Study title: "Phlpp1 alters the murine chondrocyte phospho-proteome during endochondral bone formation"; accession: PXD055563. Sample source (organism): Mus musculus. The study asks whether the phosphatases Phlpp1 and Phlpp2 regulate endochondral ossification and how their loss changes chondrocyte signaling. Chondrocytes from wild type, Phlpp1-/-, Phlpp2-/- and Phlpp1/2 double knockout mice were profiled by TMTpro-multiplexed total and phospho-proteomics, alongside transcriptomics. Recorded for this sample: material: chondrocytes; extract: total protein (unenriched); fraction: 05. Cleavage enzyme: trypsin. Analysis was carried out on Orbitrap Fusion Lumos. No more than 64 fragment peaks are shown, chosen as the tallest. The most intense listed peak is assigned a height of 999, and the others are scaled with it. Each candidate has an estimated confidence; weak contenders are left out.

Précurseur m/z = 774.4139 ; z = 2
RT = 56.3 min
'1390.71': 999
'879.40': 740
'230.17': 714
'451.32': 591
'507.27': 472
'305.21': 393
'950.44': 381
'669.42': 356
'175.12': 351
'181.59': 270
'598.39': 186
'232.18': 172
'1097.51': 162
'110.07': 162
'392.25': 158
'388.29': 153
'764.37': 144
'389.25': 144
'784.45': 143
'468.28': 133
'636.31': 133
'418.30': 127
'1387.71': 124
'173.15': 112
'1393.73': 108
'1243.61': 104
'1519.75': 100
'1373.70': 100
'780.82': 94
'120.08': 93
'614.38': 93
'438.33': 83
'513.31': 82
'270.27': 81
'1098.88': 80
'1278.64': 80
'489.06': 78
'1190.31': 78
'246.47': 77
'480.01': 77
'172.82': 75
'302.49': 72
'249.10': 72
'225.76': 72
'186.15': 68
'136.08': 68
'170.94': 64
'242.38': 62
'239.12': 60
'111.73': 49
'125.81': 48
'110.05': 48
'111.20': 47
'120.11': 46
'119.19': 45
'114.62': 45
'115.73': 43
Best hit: [TMTpro]-SDEQDAFK[TMTpro], secure, 99%
Modified residues: a TMTpro tag on the N-terminus and a TMTpro tag on K8; Elemental formula: C55[13C]14H108N12[15N]4O23; Theoretical neutral mass: 1546.8124 Da; Explained intensity: 41%; Backbone bonds with an ion: 7 of 7; Source protein: procollagen-proline 4-dioxygenase (P4ha2, Q5SX75); Position in protein: 438-445; Organism: Mus musculus; Measured neutral mass: 1546.813 Da; Stretches of unproven order: none
Fragment annotation: imm F 120.08, cleaved tag 305.21, b1 392.25, y1 451.32, b2 507.27, y2 598.39, b3 636.31, y3 669.42, b4 764.37, y4 784.45, b5 879.40, b6 950.44, b7 1097.51